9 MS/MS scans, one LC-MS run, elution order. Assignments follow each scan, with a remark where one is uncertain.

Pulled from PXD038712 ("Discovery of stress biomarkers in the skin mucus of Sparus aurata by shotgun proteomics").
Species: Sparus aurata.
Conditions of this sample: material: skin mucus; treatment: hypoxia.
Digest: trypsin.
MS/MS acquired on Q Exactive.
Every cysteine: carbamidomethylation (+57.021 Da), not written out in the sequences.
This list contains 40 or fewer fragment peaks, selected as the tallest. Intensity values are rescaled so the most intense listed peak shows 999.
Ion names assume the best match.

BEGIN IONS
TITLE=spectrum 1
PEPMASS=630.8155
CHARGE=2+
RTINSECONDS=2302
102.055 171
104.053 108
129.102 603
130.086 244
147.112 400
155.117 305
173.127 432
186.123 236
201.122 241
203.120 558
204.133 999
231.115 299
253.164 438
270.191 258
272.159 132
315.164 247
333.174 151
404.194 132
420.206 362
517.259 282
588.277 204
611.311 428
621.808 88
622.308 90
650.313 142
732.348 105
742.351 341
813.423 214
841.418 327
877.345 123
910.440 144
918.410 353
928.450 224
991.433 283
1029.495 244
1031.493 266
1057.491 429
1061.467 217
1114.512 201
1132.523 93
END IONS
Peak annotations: 147.112 is y1, 204.133 is y2, 333.174 is y3, 420.206 is y4, 650.313 is y6, 991.433 is y9, 270.191 is b2, 611.311 is b5, 742.351 is b6, 841.418 is b7, 928.450 is b8, 1057.491 is b9, 1114.512 is b10, 129.102 is y1-H2O, 130.086 is y1-NH3, 186.123 is y2-H2O, 315.164 is y3-H2O, 253.164 is b2-NH3, 910.440 is b8-H2O, 813.423 is a7, 1029.495 is a9, 621.808 is precursor-H2O²⁺, 203.120 is internal-MV-CO, 231.115 is internal-MV, 102.055 is Imm-E, 104.053 is Imm-M, 622.308 is precursor-H2O²⁺ isotope
Proposed peptide: LRPEDMVSEGK
Estimated probability: 99%
Calculated mass: 1259.6180 Da | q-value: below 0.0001 | Protein match: Calpastatin (cast, A0A671UB59) | Protein positions: 406-416 | Residues whose order the peaks leave open: L1-R2, P3-D5
Likely co-fragmented peptide: TVALCEPSPCK [z=2] - 201.122 is b2, 272.159 is b3, 404.194 is y3, 588.277 is y5, 877.345 is y7, 1061.467 is y9

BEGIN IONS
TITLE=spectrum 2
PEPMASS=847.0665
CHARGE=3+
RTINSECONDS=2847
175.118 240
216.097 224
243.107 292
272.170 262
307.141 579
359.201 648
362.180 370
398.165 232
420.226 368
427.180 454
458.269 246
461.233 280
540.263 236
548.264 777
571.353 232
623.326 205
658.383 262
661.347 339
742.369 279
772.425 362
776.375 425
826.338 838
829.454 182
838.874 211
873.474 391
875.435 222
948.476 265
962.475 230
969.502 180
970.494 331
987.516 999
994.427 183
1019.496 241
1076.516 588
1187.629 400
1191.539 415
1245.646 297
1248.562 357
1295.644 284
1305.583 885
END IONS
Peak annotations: 175.118 is y1, 272.170 is y2, 359.201 is y3, 458.269 is y4, 571.353 is y5, 658.383 is y6, 772.425 is y7, 873.474 is y8, 987.516 is y9, 1187.629 is y11, 216.097 is b2, 826.338 is b9, 994.427 is b11, 969.502 is y9-H2O, 970.494 is y9-NH3, 243.107 is internal-GNA, 398.165 is internal-PAND
Proposed peptide: TNSGSHGNAPANDESINTNSLVSPR
Estimated probability: 99%
Calculated mass: 2538.1695 Da | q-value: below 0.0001 | Protein match: FERM domain containing kindlin 3b (FERMT3, A0A671WZX9) | Protein positions: 482-506 | Residues whose order the peaks leave open: T1-N2, S3-A9, P10-A11, N12-E14, S15-I16

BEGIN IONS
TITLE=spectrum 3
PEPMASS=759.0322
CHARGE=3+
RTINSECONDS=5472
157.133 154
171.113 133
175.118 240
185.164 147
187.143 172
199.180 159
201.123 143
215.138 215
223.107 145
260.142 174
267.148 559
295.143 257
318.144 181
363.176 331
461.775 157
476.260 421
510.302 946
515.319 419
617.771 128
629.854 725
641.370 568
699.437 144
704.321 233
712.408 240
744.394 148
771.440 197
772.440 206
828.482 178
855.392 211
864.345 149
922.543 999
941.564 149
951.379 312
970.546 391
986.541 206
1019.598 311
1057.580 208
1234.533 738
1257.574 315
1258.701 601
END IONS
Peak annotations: 704.321 is y8, 864.345 is y9, 951.379 is y10, 1234.533 is y13, 617.771 is y13²⁺, 855.392 is y18²⁺, 295.143 is b2, 267.148 is a2, 363.176 is internal-PGHA, 476.260 is internal-PGHAI
Proposed peptide: FFTAVPGHAIPSVSCGGEAAGDK
Estimated probability: 90%
Calculated mass: 2274.0739 Da | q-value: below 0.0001 | Protein match: C-Jun-amino-terminal kinase-interacting protein 4 (SPAG9, A0A671VZD7) | Protein positions: 1270-1292 | Residues whose order the peaks leave open: T3-V5, P6-I10, P11-V13, G16-K23
Likely co-fragmented peptide: GLLCGEKPSEDAPPLAPQQLR [z=3] - 171.113 is b2, 175.118 is y1, 641.370 is y5, 712.408 is y6, 922.543 is y8, 1019.598 is y9, 1257.574 is b12

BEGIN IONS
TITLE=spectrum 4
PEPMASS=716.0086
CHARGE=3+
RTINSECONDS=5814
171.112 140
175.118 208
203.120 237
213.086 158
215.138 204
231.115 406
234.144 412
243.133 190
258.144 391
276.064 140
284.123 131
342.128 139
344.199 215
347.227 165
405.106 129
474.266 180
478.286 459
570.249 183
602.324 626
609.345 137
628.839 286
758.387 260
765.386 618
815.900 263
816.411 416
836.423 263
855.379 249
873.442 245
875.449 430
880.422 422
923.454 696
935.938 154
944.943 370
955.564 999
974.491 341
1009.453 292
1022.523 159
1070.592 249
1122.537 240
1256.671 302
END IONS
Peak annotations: 234.144 is y2, 347.227 is y3, 955.564 is y8, 478.286 is y8²⁺, 1070.592 is y9, 1256.671 is y10, 628.839 is y10²⁺, 758.387 is y12²⁺, 815.900 is y13²⁺, 880.422 is y14²⁺, 944.943 is y15²⁺, 258.144 is b3, 935.938 is y15-H2O²⁺, 405.106 is internal-EDC, 609.345 is internal-PNRIQ
Proposed peptide: SGLEEDCVWDPNRIQISK
Estimated probability: 90%
Calculated mass: 2145.0161 Da | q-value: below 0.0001 | Protein match: PARP catalytic domain-containing protein (A0A671XHZ7) | Protein positions: 127-144 | Residues whose order the peaks leave open: S1-L3, C7-V8, P11-Q15, S17-K18
Likely co-fragmented peptide: VGEPGQTGEPGLVSAYGAGLER [z=3] - 175.118 is y1, 474.266 is y4, 602.324 is y6, 765.386 is y7, 836.423 is y8, 855.379 is b9, 923.454 is y9, 1009.453 is b11, 1022.523 is y10, 1122.537 is b12

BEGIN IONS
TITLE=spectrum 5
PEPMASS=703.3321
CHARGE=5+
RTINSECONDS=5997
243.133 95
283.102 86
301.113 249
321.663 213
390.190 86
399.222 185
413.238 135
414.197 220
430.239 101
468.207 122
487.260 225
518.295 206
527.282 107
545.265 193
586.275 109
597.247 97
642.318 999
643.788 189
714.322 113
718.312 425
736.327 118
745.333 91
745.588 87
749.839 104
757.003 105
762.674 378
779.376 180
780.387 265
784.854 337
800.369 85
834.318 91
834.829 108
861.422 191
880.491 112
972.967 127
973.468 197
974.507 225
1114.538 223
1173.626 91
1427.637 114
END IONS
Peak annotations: 545.265 is y5, 642.318 is y6, 321.663 is y6²⁺, 779.376 is y7, 390.190 is y7²⁺, 586.275 is y10²⁺, 643.788 is y11²⁺, 736.327 is y13²⁺, 784.854 is y14²⁺, 762.674 is y20³⁺, 800.369 is y21³⁺, 518.295 is b4, 1114.538 is b10, 972.967 is b17²⁺, 1427.637 is b25-NH3²⁺, 243.133 is internal-LE, 301.113 is internal-GQD, 468.207 is internal-PPTGD, 597.247 is internal-PPTGDE, 718.312 is internal-PSRDFD, 973.468 is b17²⁺ isotope
Proposed peptide: FKLEPPTGDELPSRDFDPGQDTYQHPPSEGR
Estimated probability: 90%
Calculated mass: 3511.6280 Da | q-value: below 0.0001 | Protein match: Aconitate hydratase, mitochondrial (ACO2, A0A671VX76) | Protein positions: 576-606 | Residues whose order the peaks leave open: F1-E4, P5-E10, P12-D17, G19-Q20, T22-Q24, P27-R31

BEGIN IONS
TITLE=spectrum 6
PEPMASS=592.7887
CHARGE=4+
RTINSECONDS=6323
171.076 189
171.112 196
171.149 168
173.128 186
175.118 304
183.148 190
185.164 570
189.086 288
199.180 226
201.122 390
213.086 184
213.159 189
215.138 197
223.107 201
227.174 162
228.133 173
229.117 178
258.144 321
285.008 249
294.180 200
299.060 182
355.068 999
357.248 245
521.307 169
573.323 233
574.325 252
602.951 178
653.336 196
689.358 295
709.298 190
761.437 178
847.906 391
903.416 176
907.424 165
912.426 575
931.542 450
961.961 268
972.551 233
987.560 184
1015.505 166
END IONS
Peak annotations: 294.180 is y2, 521.307 is y4, 689.358 is y11²⁺, 847.906 is y14²⁺, 912.426 is y15²⁺, 961.961 is y16²⁺, 189.086 is b2, 903.416 is y15-H2O²⁺, 171.076 is b2-H2O, 258.144 is internal-SGL
Proposed peptide: TSSGLVESDDTSRDFHINLFK
Estimated probability: 90%
Calculated mass: 2367.1343 Da | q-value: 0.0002 | Protein match: C3/C5 convertase (LOC115594248, A0A671VIF6) | Protein positions: 721-741 | Residues whose order the peaks leave open: T1-S2, S3-L5, S8-D10, T11-I17, N18-L19, F20-K21

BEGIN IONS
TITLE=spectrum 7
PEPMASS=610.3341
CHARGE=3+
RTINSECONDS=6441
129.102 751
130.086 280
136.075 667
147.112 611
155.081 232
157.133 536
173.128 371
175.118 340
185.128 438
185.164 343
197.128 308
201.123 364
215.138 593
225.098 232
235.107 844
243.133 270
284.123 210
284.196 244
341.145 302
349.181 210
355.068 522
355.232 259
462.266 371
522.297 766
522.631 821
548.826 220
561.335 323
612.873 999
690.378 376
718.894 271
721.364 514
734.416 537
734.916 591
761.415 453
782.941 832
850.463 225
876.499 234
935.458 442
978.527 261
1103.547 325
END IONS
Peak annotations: 147.112 is y1, 690.378 is y6, 761.415 is y7, 129.102 is y1-H2O, 130.086 is y1-NH3
Proposed peptide: QIQTLEIELASQQSLK
Estimated probability: 60%
Competing matches: anything else (confidence 40%)

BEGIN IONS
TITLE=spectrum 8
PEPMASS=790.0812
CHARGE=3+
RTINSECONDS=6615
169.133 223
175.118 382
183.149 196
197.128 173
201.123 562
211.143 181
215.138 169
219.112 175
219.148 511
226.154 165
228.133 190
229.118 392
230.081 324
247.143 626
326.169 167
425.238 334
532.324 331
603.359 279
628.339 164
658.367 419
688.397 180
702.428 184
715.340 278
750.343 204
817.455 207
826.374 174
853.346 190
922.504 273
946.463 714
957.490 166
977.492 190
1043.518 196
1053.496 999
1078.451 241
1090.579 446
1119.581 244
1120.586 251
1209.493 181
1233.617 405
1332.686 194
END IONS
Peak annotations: 977.492 is y8, 1090.579 is y9, 658.367 is y11²⁺, 229.118 is b2, 1053.496 is b8, 201.123 is a2
Proposed peptide: EVVQYYRDPKLEMELQSLK
Estimated probability: 60%
Competing matches: anything else (confidence 40%)

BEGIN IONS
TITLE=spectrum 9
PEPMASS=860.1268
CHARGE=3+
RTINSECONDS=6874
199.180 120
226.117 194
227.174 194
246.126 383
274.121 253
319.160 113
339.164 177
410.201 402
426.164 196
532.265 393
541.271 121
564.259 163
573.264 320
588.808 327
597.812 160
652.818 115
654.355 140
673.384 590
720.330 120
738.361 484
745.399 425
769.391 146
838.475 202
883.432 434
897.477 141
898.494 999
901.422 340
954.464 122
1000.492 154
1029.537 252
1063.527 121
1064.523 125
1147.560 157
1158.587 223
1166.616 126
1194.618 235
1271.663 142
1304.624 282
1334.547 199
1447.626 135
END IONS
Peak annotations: 673.384 is y6, 898.494 is y8, 1029.537 is y9, 1158.587 is y10, 1271.663 is y11, 769.391 is b6, 883.432 is b7, 541.271 is b9²⁺, 1194.618 is b10, 597.812 is b10²⁺, 654.355 is b11²⁺, 1063.527 is b9-H2O, 532.265 is b9-H2O²⁺, 588.808 is b10-H2O²⁺, 1166.616 is a10, 199.180 is internal-IL-CO, 226.117 is internal-PQ, 227.174 is internal-IL, 1064.523 is b9-H2O isotope
Proposed peptide: RQDLQQNPTILLEMPQPTSQLK
Estimated probability: 90%
Calculated mass: 2577.3585 Da | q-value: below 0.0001 | Protein match: TBC1 domain family member 10A (TBC1D10A, A0A671UP66) | Protein positions: 392-413 | Residues whose order the peaks leave open: R1-Q6, P8-T9, P15-Q16, P17-K22